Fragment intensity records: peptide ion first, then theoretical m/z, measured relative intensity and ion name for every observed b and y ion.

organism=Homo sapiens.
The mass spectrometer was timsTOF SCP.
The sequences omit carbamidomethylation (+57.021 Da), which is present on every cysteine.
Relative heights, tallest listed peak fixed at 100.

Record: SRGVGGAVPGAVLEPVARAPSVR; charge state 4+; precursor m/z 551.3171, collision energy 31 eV
458.272 76 y4
476.788 82 y9++
514.273 20 b6
541.309 76 y10++
585.310 81 b7
597.851 24 y11++
647.385 80 y12++
674.373 76 b15++
682.904 56 y13++
684.379 45 b8
685.410 33 y6
711.415 100 y14++
756.448 41 y7
759.941 47 y15++

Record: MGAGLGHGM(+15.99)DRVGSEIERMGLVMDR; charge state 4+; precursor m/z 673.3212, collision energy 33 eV
260.106 65 b3
317.128 100 b4
430.212 29 b5
487.233 72 b6
489.255 23 y8++
520.255 11 y4
610.318 99 y10++
633.339 39 y5
674.839 8 y11++
681.314 50 b8
690.360 68 y6
746.866 38 y13++
796.400 64 y14++
821.401 28 y7
874.451 34 y15++
1435.703 8 y12

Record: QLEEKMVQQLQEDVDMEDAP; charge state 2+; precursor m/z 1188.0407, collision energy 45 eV
371.193 100 b3
431.177 64 y4
500.235 96 b4
562.218 27 y5
628.330 43 b5
677.245 30 y6
759.371 75 b6
858.439 48 b7
891.340 73 y8
986.498 54 b8
1020.383 55 y9
1261.525 13 y11

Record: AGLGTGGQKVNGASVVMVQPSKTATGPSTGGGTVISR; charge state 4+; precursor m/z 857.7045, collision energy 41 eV
262.151 26 y2
299.171 94 b4
375.235 69 y3
400.219 34 b5
474.303 47 y4
514.262 19 b7
516.278 39 y11++
575.351 61 y5
595.312 53 y13++
599.812 38 b14++
642.321 50 b8
649.347 53 b15++
681.355 56 y15++
689.394 100 y7
698.881 93 b16++
746.416 87 y8
788.918 43 y17++
837.444 51 y18++
847.463 95 y9
869.484 11 b10
901.474 41 y19++
934.495 40 y10
951.008 29 y20++
983.527 37 b11
1016.528 58 y21++
1040.548 54 b12

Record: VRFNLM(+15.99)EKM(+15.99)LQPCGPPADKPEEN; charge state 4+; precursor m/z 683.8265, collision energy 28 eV
256.177 42 b2
389.207 52 b6++
450.209 39 y8++
488.199 42 y4
498.735 100 y9++
517.288 35 b4
527.246 44 y10++
591.294 33 b9++
616.294 26 y5
630.372 43 b5
647.836 67 b10++
655.788 86 y12++
711.865 64 b11++
731.321 33 y6
777.408 7 b6
802.358 19 y7
840.407 31 b13++
868.918 62 b14++
899.411 62 y8
906.450 14 b7
996.463 35 y9
1053.485 17 y10

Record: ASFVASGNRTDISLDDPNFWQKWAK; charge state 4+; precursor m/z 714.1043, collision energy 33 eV
218.150 11 y2
306.145 25 b3
404.229 48 y3
405.213 27 b4
476.250 43 b5
497.269 43 y7++
532.324 34 y4
554.290 23 y8++
563.282 7 b6
602.817 100 y9++
610.307 16 b12++
620.304 17 b7
660.330 49 y10++
660.383 7 y5
717.844 30 y11++
817.902 48 y13++
846.462 48 y6
993.531 16 y7
1106.522 42 b11
1117.553 41 y18++
1204.626 26 y9

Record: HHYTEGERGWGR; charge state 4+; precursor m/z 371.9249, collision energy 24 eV
232.140 42 y2
275.125 100 b2
409.207 79 y7++
418.220 84 y3
438.188 37 b3
473.728 47 y8++
475.241 20 y4
524.252 86 y9++

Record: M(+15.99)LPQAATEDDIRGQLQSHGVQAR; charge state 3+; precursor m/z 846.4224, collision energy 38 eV
246.156 50 y2
261.127 64 b2
358.180 47 b3
441.731 63 y8++
473.283 34 y4
486.238 52 b4
498.273 100 y9++
530.305 33 y5
667.363 17 y6
725.405 63 y13++
754.395 37 y7
782.919 20 y14++
828.406 31 b15++
840.432 37 y15++
882.454 32 y8
904.954 35 y16++
955.477 16 y17++
990.996 55 y18++
1026.515 32 y19++
1082.526 34 b20++
1139.070 55 y21++
1201.541 21 b11